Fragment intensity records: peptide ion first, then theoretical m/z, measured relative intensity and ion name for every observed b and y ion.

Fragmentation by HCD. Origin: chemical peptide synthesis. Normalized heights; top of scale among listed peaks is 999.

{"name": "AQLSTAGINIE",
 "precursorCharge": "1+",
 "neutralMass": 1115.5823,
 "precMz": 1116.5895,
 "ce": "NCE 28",
 "mass": [200.103, 261.145, 313.187, 375.187, 400.219, 488.271, 501.267, 545.293, 572.304, 616.330, 629.325, 717.378, 742.409, 804.410, 856.452, 917.494, 969.536],
 "intensity": [487, 112, 458, 267, 121, 88, 290, 169, 486, 330, 584, 221, 953, 224, 815, 720, 999],
 "ion": ["b(2)", "y(2)", "b(3)", "y(3)", "b(4)", "y(4)", "b(5)", "y(5)", "b(6)", "y(6)", "b(7)", "y(7)", "b(8)", "y(8)", "b(9)", "y(9)", "b(10)"]}

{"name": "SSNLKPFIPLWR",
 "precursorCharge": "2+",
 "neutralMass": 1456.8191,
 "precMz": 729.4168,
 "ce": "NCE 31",
 "mass": [175.071, 175.119, 289.114, 361.198, 402.198, 464.774, 528.821, 530.293, 571.335, 585.363, 627.346, 642.385, 684.419, 685.901, 831.488, 887.499, 928.540, 1056.635, 1169.719],
 "intensity": [10, 30, 189, 5, 90, 16, 41, 3, 84, 3, 6, 6, 12, 3, 30, 14, 999, 105, 10],
 "ion": ["b(2)", "y(1)", "b(3)", "y(2)", "b(4)", "y(7)^2", "y(8)^2", "b(5)", "y(4)", "y(9)^2", "b(6)", "y(10)^2", "y(5)", "y(11)^2", "y(6)", "b(8)", "y(7)", "y(8)", "y(9)"]}

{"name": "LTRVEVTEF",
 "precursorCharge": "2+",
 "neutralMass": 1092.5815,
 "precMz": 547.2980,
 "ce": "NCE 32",
 "mass": [166.086, 295.129, 371.240, 396.177, 400.237, 470.309, 599.351, 698.420, 799.467, 928.510],
 "intensity": [964, 98, 53, 51, 55, 56, 572, 585, 532, 999],
 "ion": ["y(1)", "y(2)", "b(3)", "y(3)", "b(7)^2", "b(4)", "b(5)", "b(6)", "b(7)", "b(8)"]}

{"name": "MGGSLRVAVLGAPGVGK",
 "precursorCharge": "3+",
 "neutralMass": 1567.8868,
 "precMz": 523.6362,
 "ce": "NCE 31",
 "mass": [147.113, 189.069, 204.134, 229.142, 246.091, 264.661, 301.658, 303.203, 333.123, 349.713, 351.192, 360.224, 386.710, 436.245, 457.277, 492.787, 521.297, 528.314, 562.351, 585.336, 602.308, 618.893, 662.409, 690.920, 698.420, 701.376, 719.430, 772.413, 797.488, 868.525, 871.482, 967.594, 984.566, 1041.587, 1112.625],
 "intensity": [60, 98, 174, 76, 18, 9, 18, 46, 6, 37, 36, 41, 106, 28, 653, 5, 10, 73, 20, 469, 36, 37, 30, 241, 207, 30, 999, 195, 53, 17, 279, 9, 16, 20, 17],
 "ion": ["y(1)", "b(2)", "y(2)", "y(5)^2", "b(3)", "y(6)^2", "b(6)^2", "y(3)", "b(4)", "y(8)^2", "b(7)^2", "y(4)", "b(8)^2", "b(9)^2", "y(5)", "b(10)^2", "b(11)^2", "y(6)", "y(12)^2", "y(7)", "b(6)", "y(13)^2", "y(14)^2", "y(15)^2", "y(8)", "b(7)", "y(16)^2", "b(8)", "y(9)", "y(10)", "b(9)", "y(11)", "b(10)", "b(11)", "b(12)"]}

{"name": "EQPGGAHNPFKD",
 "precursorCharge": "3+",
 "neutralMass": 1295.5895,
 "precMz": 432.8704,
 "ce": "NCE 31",
 "mass": [134.045, 253.634, 258.108, 262.140, 379.185, 409.208, 414.704, 443.214, 471.725, 506.261, 520.251, 540.241, 584.281, 620.304, 757.363, 828.400, 885.421, 942.443],
 "intensity": [112, 106, 270, 832, 67, 169, 50, 92, 463, 667, 999, 14, 19, 231, 87, 30, 79, 330],
 "ion": ["y(1)", "y(4)^2", "b(2)", "y(2)", "y(6)^2", "y(3)", "y(7)^2", "y(8)^2", "y(9)^2", "y(4)", "y(10)^2", "b(6)", "y(11)^2", "y(5)", "y(6)", "y(7)", "y(8)", "y(9)"]}